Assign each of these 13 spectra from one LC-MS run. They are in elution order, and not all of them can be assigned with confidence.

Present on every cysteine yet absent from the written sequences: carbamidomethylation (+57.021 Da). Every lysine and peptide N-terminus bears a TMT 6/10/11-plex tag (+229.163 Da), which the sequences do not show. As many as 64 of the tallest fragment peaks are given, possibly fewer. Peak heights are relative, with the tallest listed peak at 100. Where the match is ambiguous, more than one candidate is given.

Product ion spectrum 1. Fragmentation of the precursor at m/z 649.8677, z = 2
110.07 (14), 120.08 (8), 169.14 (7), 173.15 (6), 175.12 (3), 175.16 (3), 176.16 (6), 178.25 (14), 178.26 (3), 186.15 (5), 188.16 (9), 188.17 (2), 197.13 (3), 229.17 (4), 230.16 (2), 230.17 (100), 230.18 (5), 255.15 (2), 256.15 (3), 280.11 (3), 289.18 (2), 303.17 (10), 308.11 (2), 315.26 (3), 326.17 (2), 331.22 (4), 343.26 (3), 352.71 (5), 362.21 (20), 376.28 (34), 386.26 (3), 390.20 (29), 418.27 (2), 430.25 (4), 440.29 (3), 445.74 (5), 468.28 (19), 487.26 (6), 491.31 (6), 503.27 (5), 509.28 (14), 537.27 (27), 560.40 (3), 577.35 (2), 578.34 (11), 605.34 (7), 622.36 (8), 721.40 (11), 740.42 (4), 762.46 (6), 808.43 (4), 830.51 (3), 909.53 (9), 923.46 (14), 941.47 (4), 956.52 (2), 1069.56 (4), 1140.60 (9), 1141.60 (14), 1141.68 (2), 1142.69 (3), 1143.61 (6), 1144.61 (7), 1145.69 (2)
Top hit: unassigned
Observed mass: 1297.721 Da

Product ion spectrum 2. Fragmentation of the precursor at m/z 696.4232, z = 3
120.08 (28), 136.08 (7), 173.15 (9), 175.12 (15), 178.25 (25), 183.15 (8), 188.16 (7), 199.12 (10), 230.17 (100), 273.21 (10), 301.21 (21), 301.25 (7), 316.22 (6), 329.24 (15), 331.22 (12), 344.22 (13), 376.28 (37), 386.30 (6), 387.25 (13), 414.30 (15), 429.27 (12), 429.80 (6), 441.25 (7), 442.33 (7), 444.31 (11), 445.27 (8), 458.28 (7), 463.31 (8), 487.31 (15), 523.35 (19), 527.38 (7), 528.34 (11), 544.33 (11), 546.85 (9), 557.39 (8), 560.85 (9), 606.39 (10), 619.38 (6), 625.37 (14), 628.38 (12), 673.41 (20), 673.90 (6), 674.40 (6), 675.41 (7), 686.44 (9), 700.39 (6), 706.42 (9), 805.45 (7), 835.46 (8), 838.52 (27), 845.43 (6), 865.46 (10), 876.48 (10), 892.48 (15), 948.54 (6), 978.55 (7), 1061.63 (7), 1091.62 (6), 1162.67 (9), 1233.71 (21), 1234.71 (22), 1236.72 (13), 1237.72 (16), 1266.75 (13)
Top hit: KGELSFEPIVAPSVR
Assignment confidence: 80%
Next best: another sequence or form - 20%
Observed mass: 2086.248 Da
Assigned peaks: 120.08 -> immonium F, 175.12 -> y1, 230.17 -> intact tag, 387.25 -> b3++, 441.25 -> y4-NH3, 458.28 -> y4, 487.31 -> b5++, 560.85 -> b6++, 625.37 -> b7++, 628.38 -> y6, 673.90 -> b8++, 674.40 -> b8++ 13C, 838.52 -> y8

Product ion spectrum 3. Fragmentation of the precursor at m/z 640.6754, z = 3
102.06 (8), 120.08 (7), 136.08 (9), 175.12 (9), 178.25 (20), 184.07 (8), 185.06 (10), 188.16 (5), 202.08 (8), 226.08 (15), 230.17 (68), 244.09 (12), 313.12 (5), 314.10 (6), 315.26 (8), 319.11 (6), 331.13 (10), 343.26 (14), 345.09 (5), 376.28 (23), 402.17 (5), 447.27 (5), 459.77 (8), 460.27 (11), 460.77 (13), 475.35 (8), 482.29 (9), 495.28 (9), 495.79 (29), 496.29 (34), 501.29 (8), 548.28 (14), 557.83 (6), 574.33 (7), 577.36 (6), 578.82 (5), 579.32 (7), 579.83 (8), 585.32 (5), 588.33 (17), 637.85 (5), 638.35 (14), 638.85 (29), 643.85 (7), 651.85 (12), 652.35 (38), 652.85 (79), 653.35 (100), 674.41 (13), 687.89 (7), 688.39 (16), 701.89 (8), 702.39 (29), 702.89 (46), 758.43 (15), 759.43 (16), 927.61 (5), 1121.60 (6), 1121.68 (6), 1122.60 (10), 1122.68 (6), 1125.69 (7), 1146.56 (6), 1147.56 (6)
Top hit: none found
Observed mass: 1919.004 Da

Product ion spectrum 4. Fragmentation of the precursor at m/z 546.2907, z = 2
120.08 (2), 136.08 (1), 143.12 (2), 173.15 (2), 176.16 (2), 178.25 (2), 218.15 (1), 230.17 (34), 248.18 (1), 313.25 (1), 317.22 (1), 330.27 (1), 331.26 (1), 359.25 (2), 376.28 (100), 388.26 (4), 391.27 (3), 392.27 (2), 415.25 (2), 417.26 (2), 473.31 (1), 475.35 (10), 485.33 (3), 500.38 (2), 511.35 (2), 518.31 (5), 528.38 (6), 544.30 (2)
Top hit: no reliable match
Observed mass: 1090.567 Da

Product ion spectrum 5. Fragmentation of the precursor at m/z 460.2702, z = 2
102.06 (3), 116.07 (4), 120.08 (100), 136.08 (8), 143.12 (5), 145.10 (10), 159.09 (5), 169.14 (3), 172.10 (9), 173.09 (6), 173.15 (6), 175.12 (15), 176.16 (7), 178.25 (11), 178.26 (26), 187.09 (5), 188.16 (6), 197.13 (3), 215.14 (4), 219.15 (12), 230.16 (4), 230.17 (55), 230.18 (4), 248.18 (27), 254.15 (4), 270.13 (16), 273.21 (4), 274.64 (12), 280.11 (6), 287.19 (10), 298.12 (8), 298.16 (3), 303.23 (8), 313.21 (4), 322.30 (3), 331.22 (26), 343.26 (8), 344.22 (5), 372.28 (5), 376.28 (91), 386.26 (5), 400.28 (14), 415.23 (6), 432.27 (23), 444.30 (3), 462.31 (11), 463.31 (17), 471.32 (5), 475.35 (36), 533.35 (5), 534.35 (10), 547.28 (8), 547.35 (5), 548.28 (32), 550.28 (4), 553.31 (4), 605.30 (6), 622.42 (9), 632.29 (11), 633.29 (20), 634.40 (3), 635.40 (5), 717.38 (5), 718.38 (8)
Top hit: unassigned
Observed mass: 918.526 Da

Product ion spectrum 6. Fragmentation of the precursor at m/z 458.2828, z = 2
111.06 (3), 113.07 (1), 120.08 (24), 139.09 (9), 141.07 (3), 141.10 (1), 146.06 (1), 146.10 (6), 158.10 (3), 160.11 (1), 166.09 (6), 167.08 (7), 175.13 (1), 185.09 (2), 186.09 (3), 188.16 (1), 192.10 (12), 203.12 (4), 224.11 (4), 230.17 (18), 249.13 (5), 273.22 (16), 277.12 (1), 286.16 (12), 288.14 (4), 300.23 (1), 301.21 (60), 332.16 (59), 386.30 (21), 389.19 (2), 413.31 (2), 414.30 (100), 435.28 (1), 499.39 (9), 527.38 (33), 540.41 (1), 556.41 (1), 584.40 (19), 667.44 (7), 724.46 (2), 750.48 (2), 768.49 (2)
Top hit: unknown
Observed mass: 914.551 Da

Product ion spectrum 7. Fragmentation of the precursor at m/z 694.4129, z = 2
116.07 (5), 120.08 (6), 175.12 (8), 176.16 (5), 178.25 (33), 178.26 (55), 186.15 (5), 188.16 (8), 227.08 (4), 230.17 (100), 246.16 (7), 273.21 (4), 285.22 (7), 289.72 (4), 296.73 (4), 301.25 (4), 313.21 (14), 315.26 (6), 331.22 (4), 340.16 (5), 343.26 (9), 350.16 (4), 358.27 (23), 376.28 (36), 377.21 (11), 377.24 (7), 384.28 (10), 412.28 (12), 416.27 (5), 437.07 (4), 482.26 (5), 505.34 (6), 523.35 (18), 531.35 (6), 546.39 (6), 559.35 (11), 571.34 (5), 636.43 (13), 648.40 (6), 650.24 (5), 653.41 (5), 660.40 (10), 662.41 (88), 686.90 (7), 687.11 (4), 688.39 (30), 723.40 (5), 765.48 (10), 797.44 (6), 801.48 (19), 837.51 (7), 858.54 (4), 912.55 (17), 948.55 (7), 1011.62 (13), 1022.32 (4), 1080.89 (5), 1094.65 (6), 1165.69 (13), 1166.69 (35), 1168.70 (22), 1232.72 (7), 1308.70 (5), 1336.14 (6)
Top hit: M(ox)VFELFK
Assignment confidence: 90%
Monoisotopic mass: 1386.7987 Da
Organism: Desulfitobacterium hafniense
Observed mass: 1386.811 Da
Residues the ladder does not order: none
Assigned peaks: 120.08 -> immonium F, 230.17 -> intact tag, 358.27 -> y1-H2O, 376.28 -> y1, 377.21 -> b1, 412.28 -> b2-CH4SO, 505.34 -> y2-H2O, 523.35 -> y2, 559.35 -> b3-CH4SO, 636.43 -> y3, 662.41 -> precursor-CH4SO++, 688.39 -> b4-CH4SO, 765.48 -> y4, 801.48 -> b5-CH4SO, 912.55 -> y5, 948.55 -> b6-CH4SO, 1011.62 -> y6

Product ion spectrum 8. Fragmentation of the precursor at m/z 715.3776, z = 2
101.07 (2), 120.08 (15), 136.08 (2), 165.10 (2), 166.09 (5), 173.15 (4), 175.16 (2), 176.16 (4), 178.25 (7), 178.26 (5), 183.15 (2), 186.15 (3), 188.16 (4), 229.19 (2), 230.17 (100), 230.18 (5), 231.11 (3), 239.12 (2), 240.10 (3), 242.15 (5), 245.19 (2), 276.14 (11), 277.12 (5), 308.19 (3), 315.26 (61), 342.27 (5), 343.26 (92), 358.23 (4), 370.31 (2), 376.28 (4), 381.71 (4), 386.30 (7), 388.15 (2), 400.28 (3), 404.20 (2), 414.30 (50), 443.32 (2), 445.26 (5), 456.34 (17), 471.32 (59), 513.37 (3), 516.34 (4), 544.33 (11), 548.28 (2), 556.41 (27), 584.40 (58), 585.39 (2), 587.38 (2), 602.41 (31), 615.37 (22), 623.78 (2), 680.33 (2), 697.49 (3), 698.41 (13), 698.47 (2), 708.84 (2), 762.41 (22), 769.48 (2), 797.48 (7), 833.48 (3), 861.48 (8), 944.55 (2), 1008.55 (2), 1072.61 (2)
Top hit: no confident match
Observed mass: 1428.741 Da

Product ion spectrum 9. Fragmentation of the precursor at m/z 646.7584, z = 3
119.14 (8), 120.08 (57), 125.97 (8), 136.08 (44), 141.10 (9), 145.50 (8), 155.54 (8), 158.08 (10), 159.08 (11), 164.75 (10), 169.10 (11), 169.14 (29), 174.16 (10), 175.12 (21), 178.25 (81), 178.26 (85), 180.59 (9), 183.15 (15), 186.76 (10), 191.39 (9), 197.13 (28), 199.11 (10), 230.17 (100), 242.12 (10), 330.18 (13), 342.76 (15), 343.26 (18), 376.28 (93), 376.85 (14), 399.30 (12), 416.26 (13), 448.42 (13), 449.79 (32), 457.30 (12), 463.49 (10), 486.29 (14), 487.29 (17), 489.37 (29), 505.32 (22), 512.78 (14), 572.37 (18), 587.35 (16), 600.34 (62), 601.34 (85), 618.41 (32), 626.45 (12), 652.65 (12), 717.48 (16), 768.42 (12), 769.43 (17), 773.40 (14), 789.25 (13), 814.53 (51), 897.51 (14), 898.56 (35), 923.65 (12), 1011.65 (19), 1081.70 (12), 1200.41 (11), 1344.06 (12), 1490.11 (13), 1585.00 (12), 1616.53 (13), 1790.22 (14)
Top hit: no reliable match
Observed mass: 1937.253 Da

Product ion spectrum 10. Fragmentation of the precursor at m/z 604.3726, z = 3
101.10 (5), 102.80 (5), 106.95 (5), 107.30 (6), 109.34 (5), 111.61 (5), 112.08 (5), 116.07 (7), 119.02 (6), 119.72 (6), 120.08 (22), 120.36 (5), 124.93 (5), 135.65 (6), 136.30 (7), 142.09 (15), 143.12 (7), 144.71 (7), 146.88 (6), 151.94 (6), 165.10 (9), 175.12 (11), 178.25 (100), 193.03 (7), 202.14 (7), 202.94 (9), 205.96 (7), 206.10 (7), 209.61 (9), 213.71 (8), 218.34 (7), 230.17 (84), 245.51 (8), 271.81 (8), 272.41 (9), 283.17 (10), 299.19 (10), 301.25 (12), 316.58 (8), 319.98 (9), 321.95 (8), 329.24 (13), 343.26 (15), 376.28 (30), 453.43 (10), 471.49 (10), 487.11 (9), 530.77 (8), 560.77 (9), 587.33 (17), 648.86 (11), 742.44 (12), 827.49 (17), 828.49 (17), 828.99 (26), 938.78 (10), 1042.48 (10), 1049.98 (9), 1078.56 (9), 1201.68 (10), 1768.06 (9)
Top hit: unknown
Observed mass: 1810.096 Da

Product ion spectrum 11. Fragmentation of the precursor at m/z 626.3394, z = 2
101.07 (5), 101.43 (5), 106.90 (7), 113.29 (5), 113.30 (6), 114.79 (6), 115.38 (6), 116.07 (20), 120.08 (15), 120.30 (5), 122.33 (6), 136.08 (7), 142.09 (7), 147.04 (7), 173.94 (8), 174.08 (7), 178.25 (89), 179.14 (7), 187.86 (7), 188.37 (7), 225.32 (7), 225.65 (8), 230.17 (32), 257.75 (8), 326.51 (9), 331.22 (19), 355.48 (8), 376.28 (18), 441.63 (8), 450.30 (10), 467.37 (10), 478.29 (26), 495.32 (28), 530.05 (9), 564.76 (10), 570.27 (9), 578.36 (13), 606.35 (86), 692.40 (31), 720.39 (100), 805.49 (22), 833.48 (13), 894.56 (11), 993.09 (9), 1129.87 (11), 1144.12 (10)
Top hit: no peptide assigned
Observed mass: 1250.664 Da

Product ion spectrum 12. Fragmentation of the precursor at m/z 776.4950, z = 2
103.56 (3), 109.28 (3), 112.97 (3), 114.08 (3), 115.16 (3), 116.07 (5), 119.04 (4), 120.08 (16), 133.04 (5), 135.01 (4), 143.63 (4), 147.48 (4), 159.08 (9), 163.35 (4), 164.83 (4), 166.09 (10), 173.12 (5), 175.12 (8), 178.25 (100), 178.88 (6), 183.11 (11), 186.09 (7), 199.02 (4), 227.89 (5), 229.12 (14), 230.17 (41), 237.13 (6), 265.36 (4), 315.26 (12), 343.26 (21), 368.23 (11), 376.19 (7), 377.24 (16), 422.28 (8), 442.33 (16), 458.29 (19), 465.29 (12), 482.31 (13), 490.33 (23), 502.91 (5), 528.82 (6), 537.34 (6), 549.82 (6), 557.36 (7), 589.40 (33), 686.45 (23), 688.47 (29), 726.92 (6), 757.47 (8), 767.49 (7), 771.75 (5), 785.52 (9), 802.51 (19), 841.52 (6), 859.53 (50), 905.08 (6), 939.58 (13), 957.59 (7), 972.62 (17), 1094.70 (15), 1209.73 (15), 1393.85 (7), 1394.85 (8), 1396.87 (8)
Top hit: IDVLSLSIPPLR
Assignment confidence: 90%
Monoisotopic mass: 1550.9599 Da
Organism: Desulfitobacterium hafniense
Observed mass: 1550.975 Da
Residues the ladder does not order: L4-S5, L6-S7, P9-L11
Assigned peaks: 175.12 -> y1, 230.17 -> intact tag, 315.26 -> a1, 343.26 -> b1, 368.23 -> y3-NH3, 458.29 -> b2, 465.29 -> y4-NH3, 482.31 -> y4, 557.36 -> b3, 757.47 -> b5, 767.49 -> precursor-H2O++, 939.58 -> b7-H2O, 957.59 -> b7, 1094.70 -> y10, 1209.73 -> y11

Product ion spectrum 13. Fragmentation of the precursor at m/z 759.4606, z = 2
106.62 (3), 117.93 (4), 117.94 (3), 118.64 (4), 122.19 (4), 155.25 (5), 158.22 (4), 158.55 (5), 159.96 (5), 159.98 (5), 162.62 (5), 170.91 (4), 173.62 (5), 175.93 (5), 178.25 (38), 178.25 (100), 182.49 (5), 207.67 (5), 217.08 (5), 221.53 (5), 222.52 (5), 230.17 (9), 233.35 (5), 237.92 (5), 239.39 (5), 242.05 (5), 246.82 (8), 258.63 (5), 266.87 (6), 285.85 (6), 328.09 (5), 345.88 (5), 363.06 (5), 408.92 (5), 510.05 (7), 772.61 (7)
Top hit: no peptide assigned
Observed mass: 1516.907 Da

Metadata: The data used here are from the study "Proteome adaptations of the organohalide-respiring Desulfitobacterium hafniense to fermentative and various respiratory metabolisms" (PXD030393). The analysed material came from Desulfitobacterium hafniense DCB-2. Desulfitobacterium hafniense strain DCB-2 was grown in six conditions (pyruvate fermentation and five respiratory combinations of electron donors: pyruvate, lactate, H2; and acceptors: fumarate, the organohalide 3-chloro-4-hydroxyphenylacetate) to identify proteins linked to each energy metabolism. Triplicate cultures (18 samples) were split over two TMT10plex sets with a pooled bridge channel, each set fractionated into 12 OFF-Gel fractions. Conditions of this sample: strain: DCB-2; material: cells; extract: OFF-Gel peptide fraction; fraction: 07. The proteins underwent trypsin digestion. The measurements used Orbitrap Fusion Lumos as the mass spectrometer and HCD for fragmentation.